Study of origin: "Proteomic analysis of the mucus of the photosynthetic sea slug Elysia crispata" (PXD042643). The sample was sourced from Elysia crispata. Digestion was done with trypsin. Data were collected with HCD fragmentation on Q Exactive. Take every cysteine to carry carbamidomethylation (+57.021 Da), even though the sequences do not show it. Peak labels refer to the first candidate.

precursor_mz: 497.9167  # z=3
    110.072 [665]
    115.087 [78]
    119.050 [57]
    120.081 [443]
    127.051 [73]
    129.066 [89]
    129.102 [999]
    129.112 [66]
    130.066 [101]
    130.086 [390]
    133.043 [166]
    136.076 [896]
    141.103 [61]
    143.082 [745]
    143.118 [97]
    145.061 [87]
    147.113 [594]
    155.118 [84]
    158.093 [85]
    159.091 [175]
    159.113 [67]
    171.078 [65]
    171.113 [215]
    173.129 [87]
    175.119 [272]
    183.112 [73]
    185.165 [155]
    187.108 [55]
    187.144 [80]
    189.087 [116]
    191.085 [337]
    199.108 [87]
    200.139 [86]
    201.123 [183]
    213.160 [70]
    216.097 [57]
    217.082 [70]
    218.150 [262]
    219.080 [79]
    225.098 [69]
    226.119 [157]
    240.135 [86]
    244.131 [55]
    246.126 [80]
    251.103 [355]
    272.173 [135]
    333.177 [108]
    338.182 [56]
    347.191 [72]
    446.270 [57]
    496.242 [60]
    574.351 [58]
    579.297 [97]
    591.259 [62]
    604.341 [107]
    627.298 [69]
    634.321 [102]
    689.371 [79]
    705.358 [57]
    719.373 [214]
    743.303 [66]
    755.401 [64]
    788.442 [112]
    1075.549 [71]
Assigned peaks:
  147.113 y1 +K
  347.191 y3 +AE
  446.270 y4 +V
  574.351 y5 +K
  689.371 y6 +D
  788.442 y7 +V
  1075.549 y10 +SEA
  219.080 b2 +SM
  129.102 y1-18
  130.086 y1-17
  130.066 y2-17^2
  191.085 a2
First choice: SMPTSEAVDKVAEK
Confidence: probable, 90%
Competing matches: SMPTSEAVDKVEAK - unlikely, 5%
The order of two neighbouring residues is in doubt.
Calculated mass: 1490.7287 Da
Error: -0.3 ppm
Matched intensity: 27%
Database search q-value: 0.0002
Protein match: phosphoglucomutase (alpha-D-glucose-1,6-bisphosphate-dependent) (RRG08_026416, A0AAE0XMX0)
Location: 338-351
Taxon: Elysia crispata
Measured neutral mass: 1490.728 Da
Residues whose order the peaks leave open: S1-M2, P3-T4, S5-A7, A12-E13